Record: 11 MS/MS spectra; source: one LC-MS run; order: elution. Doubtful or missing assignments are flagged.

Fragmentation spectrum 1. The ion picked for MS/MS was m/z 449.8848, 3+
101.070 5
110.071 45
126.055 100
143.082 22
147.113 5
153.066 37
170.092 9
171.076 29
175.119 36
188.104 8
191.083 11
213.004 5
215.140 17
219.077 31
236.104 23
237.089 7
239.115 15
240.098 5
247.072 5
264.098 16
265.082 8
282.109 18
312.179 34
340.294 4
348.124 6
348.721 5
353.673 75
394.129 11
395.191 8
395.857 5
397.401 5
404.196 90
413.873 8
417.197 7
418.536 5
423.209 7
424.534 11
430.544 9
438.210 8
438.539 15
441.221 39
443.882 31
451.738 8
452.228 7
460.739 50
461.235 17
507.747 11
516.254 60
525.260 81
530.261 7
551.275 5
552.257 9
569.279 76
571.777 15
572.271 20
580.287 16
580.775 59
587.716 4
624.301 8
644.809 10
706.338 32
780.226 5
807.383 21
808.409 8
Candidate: (ac)-QQELTHQEHR
Confidence: 99%
Modifications: acetylation on the N-terminus
Annotated peaks:
y1: 175.119
y2: 312.179
y3: 441.221
y4: 569.279
y5: 706.338
y5++: 353.673
y6: 807.383
y6++: 404.196
y7++: 460.739
y8++: 525.260
b1: 171.076
y3-H2O: 423.209
y4-NH3: 552.257
y6-H2O++: 395.191
y7-H2O++: 451.738
y7-NH3++: 452.228
y8-H2O++: 516.254
y9-H2O++: 580.287
y9-NH3++: 580.775
b2-NH3: 282.109
b5-H2O: 624.301
a1: 143.082
p-H2O+++: 443.882
int. LT: 215.140
int. TH: 239.115
imm Q: 101.070
imm H: 110.071

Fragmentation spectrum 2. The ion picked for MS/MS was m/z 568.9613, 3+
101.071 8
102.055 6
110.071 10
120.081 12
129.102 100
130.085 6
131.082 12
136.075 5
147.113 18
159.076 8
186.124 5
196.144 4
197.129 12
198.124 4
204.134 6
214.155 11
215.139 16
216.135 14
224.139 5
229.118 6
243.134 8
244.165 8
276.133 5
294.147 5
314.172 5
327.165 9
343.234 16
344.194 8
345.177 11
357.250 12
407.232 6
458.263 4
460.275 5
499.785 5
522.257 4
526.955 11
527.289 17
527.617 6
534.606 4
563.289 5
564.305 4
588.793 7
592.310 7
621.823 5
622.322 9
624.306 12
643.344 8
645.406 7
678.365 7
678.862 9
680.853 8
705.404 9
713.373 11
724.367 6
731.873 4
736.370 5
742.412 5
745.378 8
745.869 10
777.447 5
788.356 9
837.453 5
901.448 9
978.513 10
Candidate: SKEIAFQLHEDLM(ox)K
Confidence: 99%
Modifications: oxidation on M13
Annotated peaks:
y1: 147.113
y2: 294.147
y3: 407.232
y4: 522.257
y6: 788.356
y7: 901.448
y9++: 588.793
y10++: 624.306
y11++: 680.853
y12++: 745.378
b2: 216.135
b3: 345.177
b4: 458.263
b10++: 592.310
y1-H2O: 129.102
y1-NH3: 130.085
y3-CH4SO: 343.234
y6-CH4SO: 724.367
y7-CH4SO: 837.453
y12-CH4SO++: 713.373
y12-H2O++: 736.370
b2-H2O: 198.124
b3-H2O: 327.165
p-NH3+++: 563.289
int. EIA: 314.172
imm Q: 101.071
imm E: 102.055
imm H: 110.071
imm F: 120.081

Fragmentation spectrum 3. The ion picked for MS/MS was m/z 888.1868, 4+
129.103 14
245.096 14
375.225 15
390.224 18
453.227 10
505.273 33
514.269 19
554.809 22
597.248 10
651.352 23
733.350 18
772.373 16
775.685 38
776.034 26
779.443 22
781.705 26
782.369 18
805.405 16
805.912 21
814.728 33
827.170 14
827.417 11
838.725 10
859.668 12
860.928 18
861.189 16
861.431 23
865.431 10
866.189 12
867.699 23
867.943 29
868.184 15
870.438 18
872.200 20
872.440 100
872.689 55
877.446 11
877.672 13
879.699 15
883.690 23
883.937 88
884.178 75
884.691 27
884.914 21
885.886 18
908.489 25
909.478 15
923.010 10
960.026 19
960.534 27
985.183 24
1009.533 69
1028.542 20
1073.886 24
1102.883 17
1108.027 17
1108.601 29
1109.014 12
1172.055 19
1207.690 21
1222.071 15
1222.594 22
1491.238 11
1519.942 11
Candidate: M(ox)PSHQGAEQQQQQHHVFISQVVTEKEFLSR
Confidence: 90%
Modifications: oxidation on M1
Annotated peaks:
y5: 651.352
y6: 779.443
y6++: 390.224
y7: 908.489
y8: 1009.533
y8++: 505.273
y9: 1108.601
y9++: 554.809
y10: 1207.690
y16++: 960.026
y17++: 1028.542
y25+++: 985.183
y28++++: 827.170
b2: 245.096
b5: 597.248
b19++: 1108.027
b20++: 1172.055
b20+++: 781.705
b21+++: 814.728
p-H2O++++: 883.690
p-NH3++++: 883.937
y28++++ 13C: 827.417
y16++ 13C: 960.534

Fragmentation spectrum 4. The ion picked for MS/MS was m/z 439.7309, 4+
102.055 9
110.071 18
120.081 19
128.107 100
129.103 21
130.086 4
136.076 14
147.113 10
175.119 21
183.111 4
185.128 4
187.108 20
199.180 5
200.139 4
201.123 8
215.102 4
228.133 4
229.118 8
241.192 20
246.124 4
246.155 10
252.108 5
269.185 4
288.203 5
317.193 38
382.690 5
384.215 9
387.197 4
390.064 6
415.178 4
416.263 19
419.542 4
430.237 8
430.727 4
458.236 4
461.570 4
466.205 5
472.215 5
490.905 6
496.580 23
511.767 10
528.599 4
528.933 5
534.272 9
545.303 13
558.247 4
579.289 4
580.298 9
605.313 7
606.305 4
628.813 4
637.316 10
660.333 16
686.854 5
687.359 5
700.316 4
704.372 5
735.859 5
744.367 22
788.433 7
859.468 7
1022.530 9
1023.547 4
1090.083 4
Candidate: (ac)-LIDVNHYAKDEVAAR
Confidence: 99%
Modifications: acetylation on the N-terminus
Annotated peaks:
y1: 175.119
y2: 246.155
y3: 317.193
y4: 416.263
y5: 545.303
y6: 660.333
y7: 788.433
y8: 859.468
y8++: 430.237
y9: 1022.530
y9++: 511.767
y10++: 580.298
y10+++: 387.197
y11++: 637.316
y12++: 686.854
y12+++: 458.236
y13++: 744.367
y13+++: 496.580
y14+++: 534.272
b2: 269.185
b3: 384.215
b10++: 606.305
y11-NH3++: 628.813
y13-NH3++: 735.859
a1: 128.107
a2: 241.192
int. DV-CO: 187.108
int. AK: 200.139
int. ID-CO: 201.123
int. DV: 215.102
int. ID: 229.118
int. NH: 252.108
int. DVNH: 466.205
imm E: 102.055
imm H: 110.071
imm Y: 136.076
y12++ 13C: 687.359

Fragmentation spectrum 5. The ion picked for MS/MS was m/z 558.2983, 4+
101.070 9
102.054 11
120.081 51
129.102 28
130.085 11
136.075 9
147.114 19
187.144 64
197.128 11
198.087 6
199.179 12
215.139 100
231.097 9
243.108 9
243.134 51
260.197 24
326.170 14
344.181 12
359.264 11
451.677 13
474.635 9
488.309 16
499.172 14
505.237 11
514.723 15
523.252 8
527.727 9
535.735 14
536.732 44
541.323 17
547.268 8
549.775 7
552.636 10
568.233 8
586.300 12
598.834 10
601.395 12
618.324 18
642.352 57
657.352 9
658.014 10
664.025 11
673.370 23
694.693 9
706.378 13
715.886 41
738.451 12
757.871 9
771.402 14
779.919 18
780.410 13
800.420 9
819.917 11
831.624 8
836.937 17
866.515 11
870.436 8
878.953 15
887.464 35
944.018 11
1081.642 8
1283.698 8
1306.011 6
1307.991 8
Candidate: LETLTNQFSDSKQHIEVLK
Confidence: 99%
Modifications: none
Annotated peaks:
y1: 147.114
y2: 260.197
y3: 359.264
y4: 488.309
y5: 601.395
y6: 738.451
y7: 866.515
y9: 1081.642
y9++: 541.323
y10++: 598.834
y11: 1283.698
y11++: 642.352
y12++: 715.886
y13++: 779.919
y14++: 836.937
y15++: 887.464
y16++: 944.018
y18+++: 706.378
b2: 243.134
b3: 344.181
b7: 800.420
y1-H2O: 129.102
y1-NH3: 130.085
y13-NH3++: 771.402
y15-NH3++: 878.953
b3-H2O: 326.170
a2: 215.139
int. ET: 231.097
int. NQ: 243.108
imm Q: 101.070
imm E: 102.054
imm F: 120.081

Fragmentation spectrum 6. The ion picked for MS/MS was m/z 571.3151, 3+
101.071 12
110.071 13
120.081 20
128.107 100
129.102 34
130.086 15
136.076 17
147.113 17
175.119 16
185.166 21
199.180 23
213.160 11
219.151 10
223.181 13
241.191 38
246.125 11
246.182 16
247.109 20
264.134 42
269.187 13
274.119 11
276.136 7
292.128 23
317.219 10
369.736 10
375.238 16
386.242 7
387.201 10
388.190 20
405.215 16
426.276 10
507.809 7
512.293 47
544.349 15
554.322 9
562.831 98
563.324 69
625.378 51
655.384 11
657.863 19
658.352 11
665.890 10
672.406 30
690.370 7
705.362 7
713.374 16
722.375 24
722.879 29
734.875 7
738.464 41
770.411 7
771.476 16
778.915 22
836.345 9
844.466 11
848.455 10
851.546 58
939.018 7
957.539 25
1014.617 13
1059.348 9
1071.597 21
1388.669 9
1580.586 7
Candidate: (ac)-LLEDKNGEVQNLAVK
Confidence: 99%
Modifications: acetylation on the N-terminus
Annotated peaks:
y1: 147.113
y2: 246.182
y3: 317.219
y5: 544.349
y6: 672.406
y7: 771.476
y7++: 386.242
y9: 957.539
y10: 1071.597
y12++: 657.863
y13++: 722.375
y14++: 778.915
b2: 269.187
y1-H2O: 129.102
y1-NH3: 130.086
y6-NH3: 655.384
y13-H2O++: 713.374
y14-NH3++: 770.411
a1: 128.107
a2: 241.191
imm Q: 101.071
y13++ 13C: 722.879

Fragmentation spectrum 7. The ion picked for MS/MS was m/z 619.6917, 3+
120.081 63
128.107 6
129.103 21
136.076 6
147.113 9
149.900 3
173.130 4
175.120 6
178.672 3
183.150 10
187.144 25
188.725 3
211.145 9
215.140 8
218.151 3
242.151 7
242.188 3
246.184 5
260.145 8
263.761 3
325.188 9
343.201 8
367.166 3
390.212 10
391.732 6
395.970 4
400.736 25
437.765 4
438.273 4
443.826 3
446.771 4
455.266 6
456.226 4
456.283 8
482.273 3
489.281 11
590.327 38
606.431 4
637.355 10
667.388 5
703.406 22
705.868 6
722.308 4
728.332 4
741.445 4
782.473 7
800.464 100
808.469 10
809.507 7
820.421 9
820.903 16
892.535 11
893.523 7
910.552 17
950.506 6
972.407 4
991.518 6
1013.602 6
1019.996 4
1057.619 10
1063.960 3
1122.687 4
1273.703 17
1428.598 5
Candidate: AGLTLKPQTFPLTVTNR
Confidence: 99%
Modifications: none
Annotated peaks:
y1: 175.120
y3: 390.212
y4: 489.281
y5: 590.327
y6: 703.406
y7: 800.464
y7++: 400.736
y11: 1273.703
y11++: 637.355
y14++: 808.469
y16++: 893.523
b3: 242.151
b4: 343.201
b5: 456.283
b8: 809.507
b9: 910.552
b10: 1057.619
y7-H2O++: 391.732
b4-H2O: 325.188
b5-H2O: 438.273
b9-H2O: 892.535
b9-H2O++: 446.771
int. PL-CO: 183.150
int. LT-CO: 187.144
int. PL: 211.145
int. LT: 215.140
int. LK: 242.188
int. KPQT: 455.266
imm F: 120.081

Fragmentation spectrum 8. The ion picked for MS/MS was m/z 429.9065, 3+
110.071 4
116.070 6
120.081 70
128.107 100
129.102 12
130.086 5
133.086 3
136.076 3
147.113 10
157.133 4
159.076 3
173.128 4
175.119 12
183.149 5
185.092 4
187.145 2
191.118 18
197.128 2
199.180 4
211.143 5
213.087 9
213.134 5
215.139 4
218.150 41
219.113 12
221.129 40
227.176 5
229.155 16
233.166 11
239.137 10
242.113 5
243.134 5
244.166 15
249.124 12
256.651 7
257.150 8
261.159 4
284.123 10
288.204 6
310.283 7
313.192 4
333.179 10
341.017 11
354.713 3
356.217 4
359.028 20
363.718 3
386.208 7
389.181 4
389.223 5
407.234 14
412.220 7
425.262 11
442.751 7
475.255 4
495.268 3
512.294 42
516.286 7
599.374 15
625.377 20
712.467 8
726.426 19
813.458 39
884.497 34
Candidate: (ac)-LTFASTLSHLR
Confidence: 99%
Modifications: acetylation on the N-terminus
Annotated peaks:
y1: 175.119
y2: 288.204
y3: 425.262
y3++: 213.134
y4: 512.294
y4++: 256.651
y5: 625.377
y5++: 313.192
y6: 726.426
y6++: 363.718
y7: 813.458
y7++: 407.234
y8: 884.497
y8++: 442.751
y9++: 516.286
b2: 257.150
b4: 475.255
y4-NH3: 495.268
y6-H2O++: 354.713
b2-H2O: 239.137
b3-H2O: 386.208
a1: 128.107
a2: 229.155
int. AS: 159.076
int. TL-CO: 187.145
int. FA-CO: 191.118
int. TL-H2O: 197.128
int. TL: 215.139
int. FA: 219.113
int. TF-CO: 221.129
int. TF: 249.124
imm H: 110.071
imm F: 120.081

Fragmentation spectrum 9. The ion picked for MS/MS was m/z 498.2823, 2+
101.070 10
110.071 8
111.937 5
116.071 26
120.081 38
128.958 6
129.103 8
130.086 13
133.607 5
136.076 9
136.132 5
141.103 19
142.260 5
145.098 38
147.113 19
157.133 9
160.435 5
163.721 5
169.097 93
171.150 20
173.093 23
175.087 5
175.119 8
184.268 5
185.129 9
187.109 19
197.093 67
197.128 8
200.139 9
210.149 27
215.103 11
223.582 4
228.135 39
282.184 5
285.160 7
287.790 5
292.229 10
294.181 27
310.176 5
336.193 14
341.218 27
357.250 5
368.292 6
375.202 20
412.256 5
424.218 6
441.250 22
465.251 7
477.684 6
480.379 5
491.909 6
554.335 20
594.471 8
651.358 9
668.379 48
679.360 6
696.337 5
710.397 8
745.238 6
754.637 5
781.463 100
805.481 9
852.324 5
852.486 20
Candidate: (ac)-TALNLFFK
Confidence: 99%
Modifications: acetylation on the N-terminus
Annotated peaks:
y1: 147.113
y2: 294.181
y3: 441.250
y4: 554.335
y5: 668.379
y6: 781.463
b2: 215.103
y1-H2O: 129.103
y1-NH3: 130.086
y5-NH3: 651.358
b2-H2O: 197.093
b3-H2O: 310.176
b4-H2O: 424.218
a1: 116.071
a2: 187.109
int. AL-CO: 157.133
int. AL: 185.129
int. LN-CO: 200.139
int. LN: 228.135
int. LNL: 341.218
int. NLF: 375.202
int. ALNL: 412.256
imm F: 120.081

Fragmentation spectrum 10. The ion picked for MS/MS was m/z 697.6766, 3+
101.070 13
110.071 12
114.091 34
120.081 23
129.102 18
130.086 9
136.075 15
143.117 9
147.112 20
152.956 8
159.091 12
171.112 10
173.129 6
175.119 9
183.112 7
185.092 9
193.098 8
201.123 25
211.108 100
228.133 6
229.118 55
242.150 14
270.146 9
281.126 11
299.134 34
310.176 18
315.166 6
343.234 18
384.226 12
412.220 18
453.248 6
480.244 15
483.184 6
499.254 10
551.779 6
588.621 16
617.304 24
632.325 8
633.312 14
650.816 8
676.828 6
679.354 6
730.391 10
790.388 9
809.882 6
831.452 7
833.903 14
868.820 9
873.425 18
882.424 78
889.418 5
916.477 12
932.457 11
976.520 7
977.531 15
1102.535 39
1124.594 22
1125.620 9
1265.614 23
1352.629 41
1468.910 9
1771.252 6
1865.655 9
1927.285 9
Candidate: (ac)-VSVPSNLSYGEWLHGFEK
Confidence: 99%
Modifications: acetylation on the N-terminus
Annotated peaks:
y1: 147.112
y4: 480.244
y5: 617.304
y6: 730.391
y7: 916.477
y9: 1102.535
y9++: 551.779
y10: 1265.614
y10++: 633.312
y11: 1352.629
y11++: 676.828
y13++: 790.388
y14++: 833.903
y15++: 882.424
y15+++: 588.621
b2: 229.118
y1-H2O: 129.102
y1-NH3: 130.086
y15-H2O++: 873.425
b2-H2O: 211.108
b3-H2O: 310.176
a1: 114.091
a2: 201.123
int. PS: 185.092
int. PSN-H2O: 281.126
int. PSN: 299.134
int. SNL: 315.166
int. PSNL: 412.220
int. PSNLS: 499.254
imm H: 110.071
imm F: 120.081
imm Y: 136.075
imm W: 159.091

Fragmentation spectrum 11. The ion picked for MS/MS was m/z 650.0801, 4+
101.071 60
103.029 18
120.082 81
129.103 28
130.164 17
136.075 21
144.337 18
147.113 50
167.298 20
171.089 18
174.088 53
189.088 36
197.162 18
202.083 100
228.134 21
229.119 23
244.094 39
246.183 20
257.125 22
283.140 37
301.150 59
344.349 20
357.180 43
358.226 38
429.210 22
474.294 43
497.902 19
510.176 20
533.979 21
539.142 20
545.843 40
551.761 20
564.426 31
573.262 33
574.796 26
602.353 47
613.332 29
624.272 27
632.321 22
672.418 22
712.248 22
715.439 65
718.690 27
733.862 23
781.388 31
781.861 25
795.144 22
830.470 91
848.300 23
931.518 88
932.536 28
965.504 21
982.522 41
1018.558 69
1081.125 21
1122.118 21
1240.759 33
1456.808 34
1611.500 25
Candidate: NSVQQFYSHVFQISTDLQDLVK with an M+1 precursor
Confidence: 75%
Not ruled out: NSVQQFYSHVFQ(deam)ISTDLQDLVK - 5%; NSVQQ(deam)FYSHVFQISTDLQDLVK - 5%
Annotated peaks for the leading candidate:
y1: 147.113
y2: 246.183
y4: 474.294
y5: 602.353
y6: 715.439
y6++: 358.226
y7: 830.470
y8: 931.518
y9: 1018.558
y19++++: 574.796
b2: 202.083
b3: 301.150
b4: 429.210
y1-H2O: 129.103
b3-H2O: 283.140
b13-NH3++: 781.388
a2: 174.088
int. ST: 189.088
int. VQ: 228.134
int. DL: 229.119
int. QD: 244.094
int. QQ: 257.125
int. DLQ: 357.180
imm Q: 101.071
imm F: 120.082
imm Y: 136.075

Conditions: The biological source of the sample is Homo sapiens. Proteins were cut into peptides with trypsin. Fragmentation: HCD.